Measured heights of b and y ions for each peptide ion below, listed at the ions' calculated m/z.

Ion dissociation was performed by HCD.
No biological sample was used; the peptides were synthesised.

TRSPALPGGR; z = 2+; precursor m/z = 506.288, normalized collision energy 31
175.119[270] [y1]
258.156[358] [b2]
289.162[15] [y3]
334.198[137] [y7^2]
345.188[253] [b3]
377.714[64] [y8^2]
386.215[492] [y4]
455.764[66] [y9^2]
499.299[135] [y5]
513.278[117] [b5]
570.336[80] [y6]
626.362[829] [b6]
667.389[728] [y7]
754.421[1000] [y8]
780.436[65] [b8]
837.458[208] [b9]

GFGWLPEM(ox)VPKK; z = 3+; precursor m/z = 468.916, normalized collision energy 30
147.113[220] [y1]
205.097[285] [b2]
262.119[101] [b3]
372.261[211] [y3]
374.207[35] [y6^2]
422.733[1000] [y7^2]
448.198[42] [b4]
471.329[32] [y4]
479.276[524] [y8^2]
561.282[26] [b5]
572.315[66] [y9^2]
600.826[185] [y10^2]
618.364[105] [y5]
747.407[102] [y6]
844.460[949] [y7]
957.544[97] [y8]

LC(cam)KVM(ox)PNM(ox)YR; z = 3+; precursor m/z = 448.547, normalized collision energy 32
175.119[280] [y1]
274.122[174] [b2]
338.182[143] [y2]
348.660[146] [y5^2]
485.218[177] [y3]
501.285[90] [b4]
535.760[228] [y8^2]
599.261[111] [y4]
615.775[694] [y9^2]
648.321[73] [b5]
696.313[1000] [y5]
843.349[297] [y6]
942.417[326] [y7]

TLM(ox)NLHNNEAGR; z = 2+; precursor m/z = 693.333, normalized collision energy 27
175.119[38] [y1]
215.139[131] [b2]
232.140[88] [y2]
303.178[204] [y3]
362.174[96] [b3]
399.186[82] [y7^2]
432.220[40] [y4]
455.728[39] [y8^2]
476.217[106] [b4]
512.750[107] [y9^2]
546.263[165] [y5]
577.767[71] [b10^2]
586.267[1000] [y10^2]
589.301[144] [b5]
642.809[215] [y11^2]
660.306[536] [y6]
726.360[154] [b6]
797.365[978] [y7]
840.403[39] [b7]
910.449[208] [y8]
1024.492[376] [y9]
1083.489[103] [b9]
1171.527[136] [y10]

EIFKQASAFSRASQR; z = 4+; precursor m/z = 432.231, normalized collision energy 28
175.119[57] [y1]
243.134[30] [b2]
284.488[46] [y7^3]
303.178[6] [y2]
308.167[14] [y8^3]
309.178[12] [y5^2]
337.177[13] [y9^3]
352.694[242] [y6^2]
360.856[2] [y10^3]
390.202[13] [b3]
390.210[13] [y3]
403.543[3] [y11^3]
426.228[895] [y7^2]
446.238[271] [b12^3]
446.241[271] [y12^3]
461.247[33] [y4]
461.746[967] [y8^2]
495.264[376] [y13^3]
505.262[1000] [y9^2]
532.958[26] [y14^3]
540.781[359] [y10^2]
604.810[440] [y11^2]
633.336[3] [b11^2]
646.356[6] [b5]
668.854[27] [b12^2]
668.858[27] [y12^2]
704.380[4] [y6]
717.393[4] [b6]

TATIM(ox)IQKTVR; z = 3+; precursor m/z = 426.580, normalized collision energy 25
173.092[204] [b2]
175.119[29] [y1]
274.140[13] [b3]
375.235[33] [y3]
387.224[22] [b4]
446.258[206] [y7^2]
502.800[170] [y8^2]
553.324[1000] [y9^2]
588.842[220] [y10^2]
631.389[60] [y5]
744.473[58] [y6]
891.508[69] [y7]

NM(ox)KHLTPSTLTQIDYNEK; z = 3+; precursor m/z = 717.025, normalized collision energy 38
147.113[318] [y1]
262.086[258] [b2]
276.155[308] [y2]
371.189[69] [b6^2]
390.198[552] [y3]
419.716[58] [b7^2]
463.232[120] [b8^2]
513.755[58] [b9^2]
553.262[900] [y4]
570.298[48] [b10^2]
640.324[229] [b5]
668.289[1000] [y5]
741.371[501] [b6]
781.373[839] [y6]
909.431[266] [y7]
944.494[40] [y16^2]
1010.479[602] [y8]
1026.504[51] [b9]
1123.563[116] [y9]

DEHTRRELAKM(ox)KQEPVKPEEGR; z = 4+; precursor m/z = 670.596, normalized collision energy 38
175.119[46] [y1]
181.095[5] [y3^2]
232.140[157] [y2]
294.143[154] [y5^2]
358.190[105] [y6^2]
361.183[95] [y3]
382.136[12] [b3]
398.196[13] [b6^2]
456.251[138] [y8^2]
462.718[33] [b7^2]
490.226[73] [y4]
504.596[12] [b12^3]
547.283[41] [b13^3]
548.291[12] [y14^3]
554.778[18] [b9^2]
584.801[13] [y10^2]
587.278[1000] [y5]
590.297[85] [b14^3]
618.826[42] [b10^2]
622.648[54] [b15^3]
629.000[29] [y16^3]
648.849[22] [y11^2]
655.671[57] [b16^3]
698.369[42] [b17^3]
715.373[237] [y6]
756.391[29] [b12^2]
814.442[72] [y7]
820.420[17] [b13^2]
884.942[72] [b14^2]
911.495[224] [y8]
933.468[14] [b15^2]
942.996[12] [y16^2]
983.002[28] [b16^2]
1040.537[34] [y9]
1047.050[16] [b17^2]

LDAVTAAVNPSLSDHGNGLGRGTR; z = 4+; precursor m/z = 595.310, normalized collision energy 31
175.119[46] [y1]
229.118[329] [b2]
300.155[395] [b3]
399.224[61] [b4]
444.244[20] [y9^2]
476.243[18] [y14^3]
508.594[277] [y15^3]
512.773[402] [y10^2]
546.608[164] [y16^3]
570.287[69] [y11^2]
571.309[29] [b6]
579.631[29] [y17^3]
603.310[30] [y18^3]
613.803[143] [y12^2]
626.989[20] [y19^3]
642.346[24] [b7]
670.345[109] [y13^2]
713.861[101] [y14^2]
735.373[29] [b23^3]
746.376[25] [b15^2]
762.387[1000] [y15^2]
819.409[565] [y16^2]
868.943[161] [y17^2]
904.462[168] [y18^2]
939.980[73] [y19^2]
990.504[91] [y20^2]
1024.540[54] [y10]

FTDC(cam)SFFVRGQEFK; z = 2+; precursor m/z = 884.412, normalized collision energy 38
147.113[860] [y1]
249.123[772] [b2]
294.181[980] [y2]
364.150[401] [b3]
423.224[103] [y3]
551.282[149] [y4]
608.304[406] [y5]
702.840[229] [y11^2]
758.281[100] [b6]
764.405[701] [y6]
810.877[103] [y13^2]
863.473[455] [y7]
1010.542[992] [y8]
1157.610[802] [y9]
1244.642[1000] [y10]
1345.599[151] [b11]
1404.673[504] [y11]
1474.642[192] [b12]
1519.700[516] [y12]
1620.748[134] [y13]
1621.710[82] [b13]

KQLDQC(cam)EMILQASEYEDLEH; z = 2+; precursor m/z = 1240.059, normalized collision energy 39
156.077[1000] [y1]
257.161[68] [b2]
285.119[151] [y2]
370.245[94] [b3]
398.203[109] [y3]
485.272[89] [b4]
513.230[84] [y4]
642.273[59] [y5]
773.361[51] [b6]
773.374[51] [b13^2]
805.336[76] [y6]
902.404[59] [b7]
1021.411[50] [y8]
1033.444[103] [b8]
1092.448[34] [y9]
1146.528[65] [b9]

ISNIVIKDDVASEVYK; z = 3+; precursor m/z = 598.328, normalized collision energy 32
147.113[177] [y1]
201.123[302] [b2]
310.176[461] [y2]
315.166[639] [b3]
409.245[141] [y3]
428.250[79] [b4]
499.779[16] [b9^2]
527.319[138] [b5]
538.287[77] [y4]
577.290[554] [y10^2]
625.319[328] [y5]
633.832[291] [y11^2]
640.403[15] [b6]
683.367[506] [y12^2]
696.356[501] [y6]
739.909[229] [y13^2]
795.425[157] [y7]
796.930[483] [y14^2]
840.446[1000] [y15^2]
910.452[167] [y8]
998.552[80] [b9]
1025.479[603] [y9]
1097.620[11] [b10]
1153.573[498] [y10]
1266.658[356] [y11]
1365.726[127] [y12]

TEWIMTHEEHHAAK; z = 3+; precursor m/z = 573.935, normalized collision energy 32
147.113[111] [y1]
218.150[123] [y2]
231.098[613] [b2]
289.187[171] [y3]
417.177[110] [b3]
426.246[162] [y4]
479.728[154] [y8^2]
530.252[281] [y9^2]
530.261[281] [b4]
563.305[111] [y5]
579.250[76] [b9^2]
595.772[748] [y10^2]
652.314[578] [y11^2]
692.347[92] [y6]
745.354[1000] [y12^2]
809.875[116] [y13^2]
821.390[229] [y7]
958.449[216] [y8]
1059.497[231] [y9]
1190.537[218] [y10]

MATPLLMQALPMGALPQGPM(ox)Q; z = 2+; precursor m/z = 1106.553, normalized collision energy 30
147.076[144] [y1]
294.112[107] [y2]
304.133[45] [b3]
391.165[436] [y3]
448.186[471] [y4]
514.269[77] [b5]
576.245[60] [y5]
627.353[134] [b6]
673.297[1000] [y6]
758.394[40] [b7]
786.381[86] [y7]
886.453[41] [b8]
957.490[104] [b9]
1070.574[30] [b10]